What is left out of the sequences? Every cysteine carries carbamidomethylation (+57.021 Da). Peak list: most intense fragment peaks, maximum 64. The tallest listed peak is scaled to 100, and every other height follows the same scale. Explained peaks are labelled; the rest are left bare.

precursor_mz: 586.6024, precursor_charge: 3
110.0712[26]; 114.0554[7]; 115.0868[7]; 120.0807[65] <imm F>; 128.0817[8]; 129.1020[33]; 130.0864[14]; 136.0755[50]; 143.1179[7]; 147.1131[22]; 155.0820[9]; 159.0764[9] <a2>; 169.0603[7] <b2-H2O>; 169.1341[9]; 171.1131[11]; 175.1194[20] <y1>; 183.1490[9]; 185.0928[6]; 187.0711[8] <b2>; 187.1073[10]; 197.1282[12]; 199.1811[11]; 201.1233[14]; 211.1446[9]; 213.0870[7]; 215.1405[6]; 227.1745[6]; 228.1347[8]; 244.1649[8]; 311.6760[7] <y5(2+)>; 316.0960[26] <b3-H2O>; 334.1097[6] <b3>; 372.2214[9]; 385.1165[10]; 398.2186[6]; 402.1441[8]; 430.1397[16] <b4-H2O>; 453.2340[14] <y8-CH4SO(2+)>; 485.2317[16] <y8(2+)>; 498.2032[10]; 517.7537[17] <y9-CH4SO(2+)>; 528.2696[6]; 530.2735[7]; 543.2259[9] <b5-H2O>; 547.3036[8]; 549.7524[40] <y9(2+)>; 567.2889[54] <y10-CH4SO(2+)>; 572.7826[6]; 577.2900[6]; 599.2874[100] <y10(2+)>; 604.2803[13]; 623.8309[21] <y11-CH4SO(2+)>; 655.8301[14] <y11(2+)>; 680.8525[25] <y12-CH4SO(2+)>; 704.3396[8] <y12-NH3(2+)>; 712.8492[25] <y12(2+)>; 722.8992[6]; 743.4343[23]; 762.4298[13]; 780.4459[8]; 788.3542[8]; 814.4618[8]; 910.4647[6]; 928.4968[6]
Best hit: EGM(ox)NIVEAM(ox)ERFGSR (high, 99%)
Mods: oxidation on M3 and oxidation on M9
Molecular formula: C71H116N22O26S2
Calculated monoisotopic mass: 1756.7873 Da
Mass error: -1.1 ppm
Share of listed intensity explained: 51%
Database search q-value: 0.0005

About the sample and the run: Species listed for the study: Homo sapiens and Mus musculus. Recorded for this sample: strain: C57BL/6; material: cerebellum; genotype: wild type; extract: whole tissue lysate (8 M urea); method: Orbitrap Exploris 480. enzyme=trypsin. Frag. method: HCD.